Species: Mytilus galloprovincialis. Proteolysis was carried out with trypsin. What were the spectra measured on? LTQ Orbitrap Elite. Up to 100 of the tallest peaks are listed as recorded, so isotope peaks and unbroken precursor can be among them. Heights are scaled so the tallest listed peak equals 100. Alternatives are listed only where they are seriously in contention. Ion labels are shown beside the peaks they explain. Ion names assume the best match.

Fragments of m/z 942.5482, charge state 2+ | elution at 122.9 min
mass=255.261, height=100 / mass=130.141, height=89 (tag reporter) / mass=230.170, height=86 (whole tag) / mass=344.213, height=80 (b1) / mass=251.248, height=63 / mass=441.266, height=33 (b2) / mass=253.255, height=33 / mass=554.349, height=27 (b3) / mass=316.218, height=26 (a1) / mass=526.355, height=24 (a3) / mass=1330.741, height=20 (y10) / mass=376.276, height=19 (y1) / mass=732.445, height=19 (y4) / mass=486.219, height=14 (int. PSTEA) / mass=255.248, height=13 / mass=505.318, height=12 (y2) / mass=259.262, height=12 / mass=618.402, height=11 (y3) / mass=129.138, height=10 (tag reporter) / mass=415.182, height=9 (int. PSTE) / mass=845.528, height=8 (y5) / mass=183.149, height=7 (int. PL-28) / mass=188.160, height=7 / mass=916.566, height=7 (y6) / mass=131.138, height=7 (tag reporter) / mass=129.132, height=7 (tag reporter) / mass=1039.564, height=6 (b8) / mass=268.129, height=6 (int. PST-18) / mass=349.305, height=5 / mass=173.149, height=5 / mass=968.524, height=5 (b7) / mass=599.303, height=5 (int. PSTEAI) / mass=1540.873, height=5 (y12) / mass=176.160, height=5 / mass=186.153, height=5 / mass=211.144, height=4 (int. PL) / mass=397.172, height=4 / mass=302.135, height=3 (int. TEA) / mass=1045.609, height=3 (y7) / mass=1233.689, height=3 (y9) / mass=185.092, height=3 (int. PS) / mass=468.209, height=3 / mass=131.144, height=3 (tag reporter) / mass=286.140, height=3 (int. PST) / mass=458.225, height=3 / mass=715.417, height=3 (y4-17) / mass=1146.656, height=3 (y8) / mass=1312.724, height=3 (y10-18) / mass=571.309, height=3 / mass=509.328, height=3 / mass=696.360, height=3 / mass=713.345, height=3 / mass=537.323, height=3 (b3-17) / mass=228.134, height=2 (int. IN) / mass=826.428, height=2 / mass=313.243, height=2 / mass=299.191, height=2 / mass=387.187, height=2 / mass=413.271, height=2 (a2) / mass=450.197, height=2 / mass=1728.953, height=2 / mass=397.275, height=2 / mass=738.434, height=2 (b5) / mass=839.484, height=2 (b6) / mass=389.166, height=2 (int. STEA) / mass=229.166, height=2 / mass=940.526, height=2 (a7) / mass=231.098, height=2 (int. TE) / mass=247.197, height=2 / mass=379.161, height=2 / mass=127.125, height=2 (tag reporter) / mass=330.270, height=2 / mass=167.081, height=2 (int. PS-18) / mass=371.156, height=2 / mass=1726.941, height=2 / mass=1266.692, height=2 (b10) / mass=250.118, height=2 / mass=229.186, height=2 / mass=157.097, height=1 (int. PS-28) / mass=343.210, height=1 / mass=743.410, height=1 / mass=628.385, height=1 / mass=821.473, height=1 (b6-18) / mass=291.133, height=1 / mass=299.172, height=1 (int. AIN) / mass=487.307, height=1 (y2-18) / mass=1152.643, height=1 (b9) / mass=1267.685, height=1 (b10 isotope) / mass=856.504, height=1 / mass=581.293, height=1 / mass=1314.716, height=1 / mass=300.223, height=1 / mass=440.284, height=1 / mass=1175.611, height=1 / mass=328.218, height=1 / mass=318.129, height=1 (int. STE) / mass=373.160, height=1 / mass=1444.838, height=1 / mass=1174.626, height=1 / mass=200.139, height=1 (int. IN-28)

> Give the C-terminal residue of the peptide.
That is lysine (K).

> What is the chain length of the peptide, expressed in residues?
The peptide has 13 residues.

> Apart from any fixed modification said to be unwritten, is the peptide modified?
Yes, it carries a TMT 6/10/11-plex tag on the N-terminus and a TMT 6/10/11-plex tag on K13.

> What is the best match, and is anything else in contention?
* (tmt)-NPLPSTEAINLEK(tmt)	confident

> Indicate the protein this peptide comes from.
Thymosin beta (MGAL_10B004180, A0A8B6DFA7), residues 149 to 161 (other genes whose proteins hold it: 1).